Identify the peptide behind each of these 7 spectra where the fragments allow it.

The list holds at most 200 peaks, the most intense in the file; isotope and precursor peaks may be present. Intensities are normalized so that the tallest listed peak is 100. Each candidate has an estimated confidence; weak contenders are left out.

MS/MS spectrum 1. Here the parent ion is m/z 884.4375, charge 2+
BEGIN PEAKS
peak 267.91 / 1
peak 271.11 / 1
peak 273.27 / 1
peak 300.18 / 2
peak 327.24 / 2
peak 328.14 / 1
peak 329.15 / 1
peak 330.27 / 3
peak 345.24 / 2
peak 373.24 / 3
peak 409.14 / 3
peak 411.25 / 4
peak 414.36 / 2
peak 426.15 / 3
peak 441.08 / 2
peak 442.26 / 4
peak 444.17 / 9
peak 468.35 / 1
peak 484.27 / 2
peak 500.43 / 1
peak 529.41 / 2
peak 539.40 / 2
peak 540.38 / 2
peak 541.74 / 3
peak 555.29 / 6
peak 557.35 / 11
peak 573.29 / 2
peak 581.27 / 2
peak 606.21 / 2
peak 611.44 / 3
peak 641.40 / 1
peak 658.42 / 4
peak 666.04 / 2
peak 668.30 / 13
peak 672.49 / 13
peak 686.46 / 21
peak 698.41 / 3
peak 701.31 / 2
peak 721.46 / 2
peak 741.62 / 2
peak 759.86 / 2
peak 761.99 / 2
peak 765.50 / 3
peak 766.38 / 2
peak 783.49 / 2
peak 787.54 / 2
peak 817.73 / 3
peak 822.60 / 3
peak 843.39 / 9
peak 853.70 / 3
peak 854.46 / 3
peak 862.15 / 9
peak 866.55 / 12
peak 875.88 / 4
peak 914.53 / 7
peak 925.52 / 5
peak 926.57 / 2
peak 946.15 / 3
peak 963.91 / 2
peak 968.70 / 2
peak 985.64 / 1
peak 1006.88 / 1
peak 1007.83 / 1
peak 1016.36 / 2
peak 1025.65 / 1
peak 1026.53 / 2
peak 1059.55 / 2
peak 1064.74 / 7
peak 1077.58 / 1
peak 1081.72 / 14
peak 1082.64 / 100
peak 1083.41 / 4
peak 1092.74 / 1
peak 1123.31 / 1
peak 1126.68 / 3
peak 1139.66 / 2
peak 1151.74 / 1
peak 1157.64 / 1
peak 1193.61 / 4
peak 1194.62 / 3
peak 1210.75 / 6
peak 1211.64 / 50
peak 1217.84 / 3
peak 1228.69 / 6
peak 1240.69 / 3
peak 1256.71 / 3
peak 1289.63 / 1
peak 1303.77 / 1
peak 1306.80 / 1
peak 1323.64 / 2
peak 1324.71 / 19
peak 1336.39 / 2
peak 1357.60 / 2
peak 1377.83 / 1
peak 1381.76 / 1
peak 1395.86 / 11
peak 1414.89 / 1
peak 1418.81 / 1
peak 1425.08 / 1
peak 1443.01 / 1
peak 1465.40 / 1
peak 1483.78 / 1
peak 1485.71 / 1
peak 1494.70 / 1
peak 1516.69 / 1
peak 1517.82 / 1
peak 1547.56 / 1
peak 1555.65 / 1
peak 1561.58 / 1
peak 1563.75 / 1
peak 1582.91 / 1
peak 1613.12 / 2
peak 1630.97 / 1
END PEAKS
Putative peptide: DSGLAIEPAATMAEGAQK(+8.01)
Posterior probability: 99%
Next best: n/a
PTMs: a heavy SILAC label on K18 | Chemical formula: C67[13C]6H122N18[15N]2O28S | Precursor error: +0.2 ppm | Intensity explained: 62% | Backbone bonds with an ion: 9 of 17 | Organism: Staphylococcus aureus
Identified fragments:
| m/z | ion |
|---|---|
| 411.25 | y4 |
| 611.44 | y6 |
| 843.39 | y8 |
| 914.53 | y9 |
| 1082.64 | y11 |
| 541.74 | y11++ |
| 1211.64 | y12 |
| 1324.71 | y13 |
| 1395.86 | y14 |
| 698.41 | y14++ |
| 373.24 | b4 |
| 444.17 | b5 |
| 557.35 | b6 |
| 686.46 | b7 |
| 854.46 | b9 |
| 925.52 | b10 |
| 1228.69 | b13 |
| 1357.60 | b14 |
| 484.27 | y10-H2O++ |
| 1193.61 | y12-H2O |
| 426.15 | b5-H2O |
| 539.40 | b6-H2O |
| 668.30 | b7-H2O |
| 765.50 | b8-H2O |
| 1210.75 | b13-H2O |
| 658.42 | a7 |
| 926.57 | b10 isotope |

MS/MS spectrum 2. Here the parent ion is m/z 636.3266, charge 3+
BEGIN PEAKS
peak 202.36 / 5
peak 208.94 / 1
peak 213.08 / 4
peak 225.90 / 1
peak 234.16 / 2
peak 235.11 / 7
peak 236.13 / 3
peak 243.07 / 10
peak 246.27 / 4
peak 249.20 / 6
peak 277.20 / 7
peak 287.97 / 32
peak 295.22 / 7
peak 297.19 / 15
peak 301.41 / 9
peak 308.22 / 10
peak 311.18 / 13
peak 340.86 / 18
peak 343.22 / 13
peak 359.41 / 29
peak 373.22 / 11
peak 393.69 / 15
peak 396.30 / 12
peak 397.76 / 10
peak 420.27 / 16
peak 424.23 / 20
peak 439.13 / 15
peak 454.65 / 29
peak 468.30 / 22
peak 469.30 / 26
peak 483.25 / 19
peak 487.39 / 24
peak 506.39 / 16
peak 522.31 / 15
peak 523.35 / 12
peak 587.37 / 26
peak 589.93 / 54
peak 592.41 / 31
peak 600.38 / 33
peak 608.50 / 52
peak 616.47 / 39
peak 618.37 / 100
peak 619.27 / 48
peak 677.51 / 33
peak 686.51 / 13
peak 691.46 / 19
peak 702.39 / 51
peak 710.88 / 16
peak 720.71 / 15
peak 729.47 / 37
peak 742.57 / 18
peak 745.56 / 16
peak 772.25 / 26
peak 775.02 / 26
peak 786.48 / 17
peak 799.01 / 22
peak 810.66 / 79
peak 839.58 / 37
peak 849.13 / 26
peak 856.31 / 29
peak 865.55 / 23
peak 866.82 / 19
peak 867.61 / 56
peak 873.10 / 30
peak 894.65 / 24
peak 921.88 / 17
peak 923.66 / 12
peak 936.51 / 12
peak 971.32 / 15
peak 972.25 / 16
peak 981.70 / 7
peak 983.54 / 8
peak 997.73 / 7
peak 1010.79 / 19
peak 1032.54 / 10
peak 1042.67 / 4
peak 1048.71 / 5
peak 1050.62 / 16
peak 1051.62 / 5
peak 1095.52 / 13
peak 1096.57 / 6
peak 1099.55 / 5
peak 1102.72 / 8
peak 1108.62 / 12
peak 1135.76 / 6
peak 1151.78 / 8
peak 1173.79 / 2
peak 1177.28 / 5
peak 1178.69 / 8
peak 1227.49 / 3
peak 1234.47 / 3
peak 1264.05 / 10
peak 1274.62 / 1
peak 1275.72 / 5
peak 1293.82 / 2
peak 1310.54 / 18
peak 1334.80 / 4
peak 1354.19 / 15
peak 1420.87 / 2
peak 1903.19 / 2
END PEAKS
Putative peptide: (+26.02)-AVNLYDYANQLEQALR
Posterior probability: 90%
Next best: n/a
PTMs: an acetaldehyde adduct on the N-terminus | Precursor error: -0.3 ppm | Intensity explained: 33% | Backbone bonds with an ion: 13 of 15 | Organism: Staphylococcus aureus
Identified fragments:
| m/z | ion |
|---|---|
| 359.41 | y3 |
| 487.39 | y4 |
| 616.47 | y5 |
| 729.47 | y6 |
| 1042.67 | y9 |
| 742.57 | y12++ |
| 799.01 | y13++ |
| 856.31 | y14++ |
| 311.18 | b3 |
| 424.23 | b4 |
| 587.37 | b5 |
| 702.39 | b6 |
| 865.55 | b7 |
| 936.51 | b8 |
| 1050.62 | b9 |
| 1178.69 | b10 |
| 589.93 | b10++ |
| 1420.87 | b12 |
| 710.88 | b12++ |
| 775.02 | b13++ |
| 810.66 | b14++ |
| 1032.54 | b9-H2O |
| 1274.62 | b11-NH3 |
| 396.30 | a4 |
| 1051.62 | b9 isotope |

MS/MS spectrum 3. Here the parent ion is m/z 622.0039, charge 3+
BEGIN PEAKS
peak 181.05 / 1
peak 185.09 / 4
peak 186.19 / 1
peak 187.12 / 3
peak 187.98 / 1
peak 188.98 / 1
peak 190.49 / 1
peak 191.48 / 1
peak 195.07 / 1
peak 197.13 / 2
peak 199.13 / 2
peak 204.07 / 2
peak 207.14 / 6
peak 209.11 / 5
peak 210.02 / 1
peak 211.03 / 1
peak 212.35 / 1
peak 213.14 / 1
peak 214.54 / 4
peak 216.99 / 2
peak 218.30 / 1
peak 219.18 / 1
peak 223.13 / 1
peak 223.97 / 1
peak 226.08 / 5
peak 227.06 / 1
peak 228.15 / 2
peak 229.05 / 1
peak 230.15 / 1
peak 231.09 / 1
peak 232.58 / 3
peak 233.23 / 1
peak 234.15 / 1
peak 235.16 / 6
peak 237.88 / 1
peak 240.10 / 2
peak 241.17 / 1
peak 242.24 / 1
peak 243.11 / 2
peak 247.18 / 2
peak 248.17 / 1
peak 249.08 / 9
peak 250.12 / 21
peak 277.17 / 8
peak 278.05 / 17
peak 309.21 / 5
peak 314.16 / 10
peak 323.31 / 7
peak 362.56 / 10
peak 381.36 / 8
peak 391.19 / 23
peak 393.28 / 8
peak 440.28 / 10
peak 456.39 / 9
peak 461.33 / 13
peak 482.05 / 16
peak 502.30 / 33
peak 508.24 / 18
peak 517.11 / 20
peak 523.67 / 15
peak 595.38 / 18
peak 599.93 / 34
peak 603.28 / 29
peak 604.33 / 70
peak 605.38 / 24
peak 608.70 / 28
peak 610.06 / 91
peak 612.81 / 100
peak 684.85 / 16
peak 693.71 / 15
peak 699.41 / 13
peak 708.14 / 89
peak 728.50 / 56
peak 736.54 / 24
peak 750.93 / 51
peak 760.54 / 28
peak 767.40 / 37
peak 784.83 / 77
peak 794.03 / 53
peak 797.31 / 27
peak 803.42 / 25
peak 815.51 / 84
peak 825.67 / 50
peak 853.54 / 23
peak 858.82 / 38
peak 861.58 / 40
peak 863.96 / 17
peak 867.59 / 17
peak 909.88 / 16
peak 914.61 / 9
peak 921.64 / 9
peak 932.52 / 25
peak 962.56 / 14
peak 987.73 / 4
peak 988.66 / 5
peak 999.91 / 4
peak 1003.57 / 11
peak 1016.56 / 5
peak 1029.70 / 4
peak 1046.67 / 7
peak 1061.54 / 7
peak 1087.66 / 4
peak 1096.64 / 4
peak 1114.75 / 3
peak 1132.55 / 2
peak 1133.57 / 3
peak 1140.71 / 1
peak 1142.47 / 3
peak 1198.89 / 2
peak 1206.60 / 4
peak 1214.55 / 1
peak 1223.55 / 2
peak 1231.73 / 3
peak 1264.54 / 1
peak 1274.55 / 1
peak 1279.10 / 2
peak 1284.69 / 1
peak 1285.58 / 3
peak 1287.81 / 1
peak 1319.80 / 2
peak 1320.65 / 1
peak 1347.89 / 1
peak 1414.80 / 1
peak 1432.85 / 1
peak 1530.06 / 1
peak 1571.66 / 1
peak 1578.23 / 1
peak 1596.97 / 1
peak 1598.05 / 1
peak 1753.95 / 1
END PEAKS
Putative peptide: NYLSVAGLNATESYLLK(+8.01)
Posterior probability: 99%
Next best: n/a
PTMs: a heavy SILAC label on K17 | Chemical formula: C78[13C]6H134N18[15N]2O27 | Precursor error: +1.6 ppm | Intensity explained: 25% | Backbone bonds with an ion: 7 of 16
Identified fragments:
| m/z | ion |
|---|---|
| 381.36 | y3 |
| 760.54 | y6 |
| 861.58 | y7 |
| 1046.67 | y9 |
| 523.67 | y9++ |
| 693.71 | y13++ |
| 794.03 | y15++ |
| 278.05 | b2 |
| 391.19 | b3 |
| 1003.57 | b10 |
| 502.30 | b10++ |
| 599.93 | y11-H2O++ |
| 684.85 | y13-H2O++ |
| 728.50 | y14-H2O++ |
| 461.33 | b4-NH3 |
| 1087.66 | b11-NH3 |
| 250.12 | a2 |
| 932.52 | y8 or b9 |

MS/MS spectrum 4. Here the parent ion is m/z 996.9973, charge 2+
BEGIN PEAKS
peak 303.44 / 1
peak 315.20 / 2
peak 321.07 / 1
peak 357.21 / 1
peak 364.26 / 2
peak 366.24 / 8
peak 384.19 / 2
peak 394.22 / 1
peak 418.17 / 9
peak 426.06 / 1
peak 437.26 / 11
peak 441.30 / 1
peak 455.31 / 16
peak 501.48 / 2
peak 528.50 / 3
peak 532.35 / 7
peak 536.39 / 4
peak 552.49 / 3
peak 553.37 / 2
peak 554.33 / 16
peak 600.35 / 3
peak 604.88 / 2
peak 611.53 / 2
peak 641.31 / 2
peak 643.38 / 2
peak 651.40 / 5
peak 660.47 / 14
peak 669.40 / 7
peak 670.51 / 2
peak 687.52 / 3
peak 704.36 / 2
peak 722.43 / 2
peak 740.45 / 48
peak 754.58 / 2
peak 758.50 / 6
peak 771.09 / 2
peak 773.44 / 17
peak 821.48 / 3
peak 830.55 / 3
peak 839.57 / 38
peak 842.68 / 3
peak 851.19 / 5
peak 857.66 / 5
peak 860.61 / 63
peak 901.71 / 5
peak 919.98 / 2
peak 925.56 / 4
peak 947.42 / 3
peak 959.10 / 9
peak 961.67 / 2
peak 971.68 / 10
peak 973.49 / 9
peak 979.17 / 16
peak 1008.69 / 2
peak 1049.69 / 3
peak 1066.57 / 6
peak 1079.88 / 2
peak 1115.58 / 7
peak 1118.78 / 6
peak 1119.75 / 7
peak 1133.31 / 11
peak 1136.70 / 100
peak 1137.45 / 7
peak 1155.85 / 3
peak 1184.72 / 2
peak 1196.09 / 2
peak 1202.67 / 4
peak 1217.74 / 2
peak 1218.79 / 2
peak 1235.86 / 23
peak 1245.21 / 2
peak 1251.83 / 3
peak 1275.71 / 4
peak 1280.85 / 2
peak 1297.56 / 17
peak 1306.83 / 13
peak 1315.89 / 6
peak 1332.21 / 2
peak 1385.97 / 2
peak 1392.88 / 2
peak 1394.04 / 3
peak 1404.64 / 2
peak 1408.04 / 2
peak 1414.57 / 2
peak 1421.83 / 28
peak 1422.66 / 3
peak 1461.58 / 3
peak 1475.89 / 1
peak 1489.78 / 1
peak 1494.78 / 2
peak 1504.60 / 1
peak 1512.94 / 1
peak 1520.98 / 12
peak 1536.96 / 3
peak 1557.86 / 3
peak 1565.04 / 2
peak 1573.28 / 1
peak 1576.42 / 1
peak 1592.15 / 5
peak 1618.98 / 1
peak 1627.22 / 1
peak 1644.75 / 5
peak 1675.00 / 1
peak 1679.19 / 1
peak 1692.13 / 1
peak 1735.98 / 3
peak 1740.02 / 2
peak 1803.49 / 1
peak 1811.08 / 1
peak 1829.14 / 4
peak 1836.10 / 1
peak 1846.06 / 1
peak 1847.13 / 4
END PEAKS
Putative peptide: (+57.02)-EAGSAVDAVFESIQNSLAK
Posterior probability: 55%
Next best: E(+57.02)AGSAVDAVFESIQNSLAK, 5%
Identified fragments, taking the likeliest candidate:
| m/z | ion |
|---|---|
| 418.17 | y4 |
| 532.35 | y5 |
| 660.47 | y6 |
| 773.44 | y7 |
| 860.61 | y8 |
| 1136.70 | y10 |
| 1235.86 | y11 |
| 1306.83 | y12 |
| 1421.83 | y13 |
| 1520.98 | y14 |
| 1735.98 | y17 |
| 315.20 | b3 |
| 687.52 | b7 |
| 758.50 | b8 |
| 857.66 | b9 |
| 1133.31 | b11 |
| 1847.13 | b18 |
| 842.68 | y8-H2O |
| 971.68 | y9-H2O |
| 1118.78 | y10-H2O |
| 1119.75 | y10-NH3 |
| 455.31 | b5-H2O |
| 554.33 | b6-H2O |
| 669.40 | b7-H2O |
| 740.45 | b8-H2O |
| 839.57 | b9-H2O |
| 1115.58 | b11-H2O |
| 1202.67 | b12-H2O |
| 1315.89 | b13-H2O |
| 1557.86 | b15-H2O |
| 1644.75 | b16-H2O |
| 1829.14 | b18-H2O |
| 670.51 | b7-H2O isotope |
| 1422.66 | y13 isotope |

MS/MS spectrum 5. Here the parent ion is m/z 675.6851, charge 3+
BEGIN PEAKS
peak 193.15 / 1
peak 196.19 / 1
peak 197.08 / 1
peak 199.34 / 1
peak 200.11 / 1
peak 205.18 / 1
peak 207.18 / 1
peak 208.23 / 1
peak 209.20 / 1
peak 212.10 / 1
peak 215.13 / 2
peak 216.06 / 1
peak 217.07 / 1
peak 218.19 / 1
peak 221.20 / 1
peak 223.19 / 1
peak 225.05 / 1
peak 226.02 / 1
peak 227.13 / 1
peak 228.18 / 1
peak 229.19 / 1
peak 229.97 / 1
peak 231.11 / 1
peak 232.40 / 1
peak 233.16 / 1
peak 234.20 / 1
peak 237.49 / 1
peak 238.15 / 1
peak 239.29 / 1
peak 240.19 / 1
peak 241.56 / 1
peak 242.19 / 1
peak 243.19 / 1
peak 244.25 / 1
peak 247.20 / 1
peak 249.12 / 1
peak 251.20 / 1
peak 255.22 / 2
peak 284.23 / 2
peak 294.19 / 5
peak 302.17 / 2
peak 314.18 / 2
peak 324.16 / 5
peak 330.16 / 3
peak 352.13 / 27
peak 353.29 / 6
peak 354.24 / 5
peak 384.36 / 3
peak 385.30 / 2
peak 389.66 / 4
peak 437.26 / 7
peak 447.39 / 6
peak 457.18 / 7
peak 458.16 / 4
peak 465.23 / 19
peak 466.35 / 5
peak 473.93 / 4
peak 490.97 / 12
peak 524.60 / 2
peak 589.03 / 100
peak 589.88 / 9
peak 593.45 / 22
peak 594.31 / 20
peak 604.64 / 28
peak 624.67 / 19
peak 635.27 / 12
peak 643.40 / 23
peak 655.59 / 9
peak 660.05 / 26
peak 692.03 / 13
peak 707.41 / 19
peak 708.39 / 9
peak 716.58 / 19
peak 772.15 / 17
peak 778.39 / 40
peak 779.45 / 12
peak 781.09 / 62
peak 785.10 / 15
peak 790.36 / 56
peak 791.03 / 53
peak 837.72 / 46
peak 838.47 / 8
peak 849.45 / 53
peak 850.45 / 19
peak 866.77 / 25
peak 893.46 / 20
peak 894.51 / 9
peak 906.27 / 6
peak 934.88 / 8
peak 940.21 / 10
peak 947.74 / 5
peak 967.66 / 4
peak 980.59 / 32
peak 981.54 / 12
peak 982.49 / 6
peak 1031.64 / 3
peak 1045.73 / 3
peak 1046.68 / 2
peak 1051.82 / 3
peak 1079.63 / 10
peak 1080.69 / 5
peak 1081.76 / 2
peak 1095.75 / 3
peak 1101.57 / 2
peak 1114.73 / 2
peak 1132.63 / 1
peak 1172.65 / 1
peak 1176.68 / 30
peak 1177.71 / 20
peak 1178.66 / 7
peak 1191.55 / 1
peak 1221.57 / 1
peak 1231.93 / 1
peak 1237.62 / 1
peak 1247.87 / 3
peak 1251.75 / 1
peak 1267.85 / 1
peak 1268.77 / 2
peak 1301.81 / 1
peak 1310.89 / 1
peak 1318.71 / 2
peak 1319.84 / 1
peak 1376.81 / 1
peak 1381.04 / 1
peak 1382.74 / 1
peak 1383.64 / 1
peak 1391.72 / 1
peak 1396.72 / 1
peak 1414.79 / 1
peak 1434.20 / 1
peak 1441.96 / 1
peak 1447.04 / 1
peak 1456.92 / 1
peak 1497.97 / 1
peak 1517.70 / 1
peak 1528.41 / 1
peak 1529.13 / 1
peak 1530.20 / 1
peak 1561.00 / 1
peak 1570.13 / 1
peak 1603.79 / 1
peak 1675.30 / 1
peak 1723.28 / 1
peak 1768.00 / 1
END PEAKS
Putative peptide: (+26.02)-MGHIELAAPVSHIWYFK
Posterior probability: 85%
Next best: n/a
PTMs: an acetaldehyde adduct on the N-terminus | Precursor error: -0.4 ppm | Intensity explained: 74% | Backbone bonds with an ion: 15 of 16
Identified fragments:
| m/z | ion |
|---|---|
| 294.19 | y2 |
| 457.18 | y3 |
| 643.40 | y4 |
| 893.46 | y6 |
| 980.59 | y7 |
| 490.97 | y7++ |
| 1079.63 | y8 |
| 1176.68 | y9 |
| 589.03 | y9++ |
| 1247.87 | y10 |
| 624.67 | y10++ |
| 660.05 | y11++ |
| 716.58 | y12++ |
| 781.09 | y13++ |
| 837.72 | y14++ |
| 906.27 | y15++ |
| 604.64 | y15+++ |
| 215.13 | b2 |
| 352.13 | b3 |
| 465.23 | b4 |
| 707.41 | b6 |
| 778.39 | b7 |
| 389.66 | b7++ |
| 849.45 | b8 |
| 473.93 | b9++ |
| 1045.73 | b10 |
| 635.27 | b12++ |
| 692.03 | b13++ |
| 785.10 | b14++ |
| 866.77 | b15++ |
| 940.21 | b16++ |
| 772.15 | y13-H2O++ |
| 324.16 | a3 |
| 437.26 | a4 |
| 353.29 | b3 isotope |
| 466.35 | b4 isotope |
| 708.39 | b6 isotope |
| 779.45 | b7 isotope |
| 850.45 | b8 isotope |
| 894.51 | y6 isotope |
| 981.54 | y7 isotope |
| 1046.68 | b10 isotope |
| 1080.69 | y8 isotope |
| 1177.71 | y9 isotope |

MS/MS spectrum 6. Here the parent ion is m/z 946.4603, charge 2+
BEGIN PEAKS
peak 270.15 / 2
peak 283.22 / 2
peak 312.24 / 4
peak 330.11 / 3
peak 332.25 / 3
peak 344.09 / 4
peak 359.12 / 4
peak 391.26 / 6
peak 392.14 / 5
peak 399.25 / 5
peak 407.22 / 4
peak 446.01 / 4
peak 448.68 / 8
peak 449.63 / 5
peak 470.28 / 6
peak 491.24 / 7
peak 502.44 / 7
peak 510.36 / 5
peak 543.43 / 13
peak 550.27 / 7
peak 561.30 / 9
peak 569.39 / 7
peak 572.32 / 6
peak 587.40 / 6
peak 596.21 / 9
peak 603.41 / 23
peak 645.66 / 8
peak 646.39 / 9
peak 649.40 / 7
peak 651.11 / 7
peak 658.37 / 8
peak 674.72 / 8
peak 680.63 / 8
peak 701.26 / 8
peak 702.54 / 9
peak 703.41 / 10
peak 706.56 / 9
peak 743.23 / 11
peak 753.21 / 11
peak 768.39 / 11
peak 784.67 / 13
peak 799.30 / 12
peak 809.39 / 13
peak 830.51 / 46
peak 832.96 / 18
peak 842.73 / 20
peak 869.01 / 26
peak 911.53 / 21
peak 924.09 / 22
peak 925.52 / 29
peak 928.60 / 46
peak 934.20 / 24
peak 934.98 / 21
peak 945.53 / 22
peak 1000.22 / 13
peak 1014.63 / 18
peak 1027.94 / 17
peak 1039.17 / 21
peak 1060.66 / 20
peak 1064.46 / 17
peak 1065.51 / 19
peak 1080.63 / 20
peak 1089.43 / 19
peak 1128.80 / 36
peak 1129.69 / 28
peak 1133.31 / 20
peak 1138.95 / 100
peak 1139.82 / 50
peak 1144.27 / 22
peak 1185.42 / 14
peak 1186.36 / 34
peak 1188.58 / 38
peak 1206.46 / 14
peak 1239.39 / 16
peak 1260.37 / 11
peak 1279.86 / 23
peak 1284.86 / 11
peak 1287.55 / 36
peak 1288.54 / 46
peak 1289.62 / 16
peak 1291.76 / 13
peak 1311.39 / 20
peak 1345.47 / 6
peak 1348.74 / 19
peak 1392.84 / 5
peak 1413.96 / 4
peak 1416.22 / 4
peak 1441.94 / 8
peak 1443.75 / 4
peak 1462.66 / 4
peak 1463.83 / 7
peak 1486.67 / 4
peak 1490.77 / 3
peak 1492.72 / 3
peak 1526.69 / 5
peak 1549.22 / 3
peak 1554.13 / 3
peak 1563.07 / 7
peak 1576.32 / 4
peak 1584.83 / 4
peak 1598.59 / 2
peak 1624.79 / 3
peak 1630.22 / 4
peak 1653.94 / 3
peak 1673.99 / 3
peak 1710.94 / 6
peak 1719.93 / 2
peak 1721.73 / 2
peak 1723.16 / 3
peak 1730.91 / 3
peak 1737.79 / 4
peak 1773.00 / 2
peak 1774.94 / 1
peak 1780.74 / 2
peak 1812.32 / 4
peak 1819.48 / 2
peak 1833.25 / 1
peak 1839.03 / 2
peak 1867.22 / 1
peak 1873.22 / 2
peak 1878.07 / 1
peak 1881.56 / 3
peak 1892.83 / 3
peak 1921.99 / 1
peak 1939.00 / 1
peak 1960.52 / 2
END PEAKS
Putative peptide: TVEVDGYNAIQVGFEDK(+8.01)
Posterior probability: 70%
Next best: n/a
Identified fragments:
| m/z | ion |
|---|---|
| 270.15 | y2 |
| 399.25 | y3 |
| 603.41 | y5 |
| 702.54 | y6 |
| 830.51 | y7 |
| 1014.63 | y9 |
| 1128.80 | y10 |
| 1291.76 | y11 |
| 646.39 | y11++ |
| 1348.74 | y12 |
| 1463.83 | y13 |
| 330.11 | b3 |
| 1737.79 | b16 |
| 925.52 | y8-H2O |
| 1673.99 | y15-H2O |
| 1773.00 | y16-H2O |
| 312.24 | b3-H2O |
| 1719.93 | b16-H2O |
| 1129.69 | y10 isotope |

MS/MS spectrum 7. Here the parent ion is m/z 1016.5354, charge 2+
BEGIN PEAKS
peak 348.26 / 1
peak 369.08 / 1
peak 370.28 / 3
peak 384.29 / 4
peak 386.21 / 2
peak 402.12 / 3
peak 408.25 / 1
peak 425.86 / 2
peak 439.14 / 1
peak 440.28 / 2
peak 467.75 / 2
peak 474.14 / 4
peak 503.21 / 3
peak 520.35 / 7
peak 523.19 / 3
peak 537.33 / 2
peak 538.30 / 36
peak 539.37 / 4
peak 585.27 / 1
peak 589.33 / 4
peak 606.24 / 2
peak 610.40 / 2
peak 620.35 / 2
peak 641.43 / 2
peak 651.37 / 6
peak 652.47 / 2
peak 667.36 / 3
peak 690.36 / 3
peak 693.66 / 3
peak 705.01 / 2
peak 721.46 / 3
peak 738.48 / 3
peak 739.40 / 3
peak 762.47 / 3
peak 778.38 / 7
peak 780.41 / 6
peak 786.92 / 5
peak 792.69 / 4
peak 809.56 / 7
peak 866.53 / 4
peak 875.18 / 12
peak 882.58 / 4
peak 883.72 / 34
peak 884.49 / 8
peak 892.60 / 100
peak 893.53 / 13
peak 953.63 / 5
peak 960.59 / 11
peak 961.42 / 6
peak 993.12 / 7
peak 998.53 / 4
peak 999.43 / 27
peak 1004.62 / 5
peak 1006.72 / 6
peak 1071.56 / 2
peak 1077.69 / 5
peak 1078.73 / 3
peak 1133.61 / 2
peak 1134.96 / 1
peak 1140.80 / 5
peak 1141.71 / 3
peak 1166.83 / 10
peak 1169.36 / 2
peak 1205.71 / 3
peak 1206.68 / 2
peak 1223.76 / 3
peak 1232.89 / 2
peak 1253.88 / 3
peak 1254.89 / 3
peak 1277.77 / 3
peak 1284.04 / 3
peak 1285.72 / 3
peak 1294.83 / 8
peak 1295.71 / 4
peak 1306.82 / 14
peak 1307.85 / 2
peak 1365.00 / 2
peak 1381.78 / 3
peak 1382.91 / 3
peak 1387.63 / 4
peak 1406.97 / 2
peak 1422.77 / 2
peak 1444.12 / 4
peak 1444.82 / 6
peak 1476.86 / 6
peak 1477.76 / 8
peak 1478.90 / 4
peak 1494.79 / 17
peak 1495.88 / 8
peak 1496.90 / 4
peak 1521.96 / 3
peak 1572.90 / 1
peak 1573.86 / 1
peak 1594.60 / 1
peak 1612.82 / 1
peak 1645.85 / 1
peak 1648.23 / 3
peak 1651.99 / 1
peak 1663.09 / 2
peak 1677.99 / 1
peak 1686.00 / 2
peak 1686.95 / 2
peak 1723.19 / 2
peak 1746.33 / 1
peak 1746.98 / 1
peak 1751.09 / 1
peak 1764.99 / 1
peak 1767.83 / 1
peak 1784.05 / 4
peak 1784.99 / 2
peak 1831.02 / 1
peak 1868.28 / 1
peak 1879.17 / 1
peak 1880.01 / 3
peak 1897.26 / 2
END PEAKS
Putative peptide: K(+8.01)SSAEVQQTQQASIPASQK(+8.01)
Posterior probability: 99%
Next best: n/a
PTMs: a heavy SILAC label on K1 and a heavy SILAC label on K19 | Chemical formula: C71[13C]12H142N22[15N]4O32 | Precursor error: -0.2 ppm | Intensity explained: 24% | Backbone bonds with an ion: 7 of 18
Identified fragments:
| m/z | ion |
|---|---|
| 370.28 | y3 |
| 538.30 | y5 |
| 651.37 | y6 |
| 809.56 | y8 |
| 1166.83 | y11 |
| 1422.77 | y13 |
| 1521.96 | y14 |
| 866.53 | b8 |
| 1223.76 | b11 |
| 1381.78 | b13 |
| 1494.79 | b14 |
| 1663.09 | b16 |
| 520.35 | y5-H2O |
| 1077.69 | b10-H2O |
| 1205.71 | b11-H2O |
| 1476.86 | b14-H2O |
| 1477.76 | b14-NH3 |
| 539.37 | y5 isotope |
| 652.47 | y6 isotope |
| 1478.90 | b14-NH3 isotope |
| 1495.88 | b14 isotope |

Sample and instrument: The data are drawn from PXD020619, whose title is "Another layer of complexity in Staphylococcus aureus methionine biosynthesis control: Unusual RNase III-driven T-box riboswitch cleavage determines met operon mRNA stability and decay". The analysed material came from Staphylococcus aureus subsp. aureus str. Newman. Proteins were digested with trypsin. Fragment m/z values are accurate only to about 0.5.